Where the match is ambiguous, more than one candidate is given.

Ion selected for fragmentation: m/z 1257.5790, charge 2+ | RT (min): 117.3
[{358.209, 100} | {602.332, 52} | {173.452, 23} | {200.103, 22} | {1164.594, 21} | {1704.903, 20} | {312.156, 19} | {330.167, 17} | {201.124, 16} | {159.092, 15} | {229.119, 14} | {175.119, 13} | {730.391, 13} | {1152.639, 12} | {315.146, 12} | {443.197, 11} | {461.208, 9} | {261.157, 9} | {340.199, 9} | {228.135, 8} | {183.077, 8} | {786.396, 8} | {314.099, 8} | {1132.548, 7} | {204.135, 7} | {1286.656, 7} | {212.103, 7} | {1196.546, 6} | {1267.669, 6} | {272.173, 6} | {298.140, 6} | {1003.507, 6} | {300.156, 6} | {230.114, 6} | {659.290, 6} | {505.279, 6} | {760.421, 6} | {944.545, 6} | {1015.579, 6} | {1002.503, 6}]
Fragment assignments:
183.077 b2-NH3
200.103 b2
201.124 int. TV
204.135 y2
212.103 int. PGG
229.119 int. LD
261.157 y3
300.156 int. DLA
340.199 y4-H2O
358.209 y4
505.279 y5
602.332 y6
730.391 y8
1132.548 y12-CH4SO
1196.546 y12
Peptide call: AQLDDTVDLAFEGFM(ox)DGAPFPGGK
Confidence: fairly confident, 90%
Chemical formula: C112H164N26O38S
Species: Fusobacterium nucleatum
Measured neutral mass: 2513.143 Da
Stretches of unproven order: A1-Q2, L3-E12, G13-D16, G17-A18, G23-K24

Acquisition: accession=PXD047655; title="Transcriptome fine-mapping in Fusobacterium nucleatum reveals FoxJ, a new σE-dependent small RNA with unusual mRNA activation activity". This one is from Fusobacterium nucleatum subsp. nucleatum ATCC 23726. Conditions of this sample: strain: ATCC 23726; material: cells; genome: NZ_CP028109.1. Digestion of the proteins employed trypsin. Spectra from Orbitrap Fusion, fragmentation method HCD.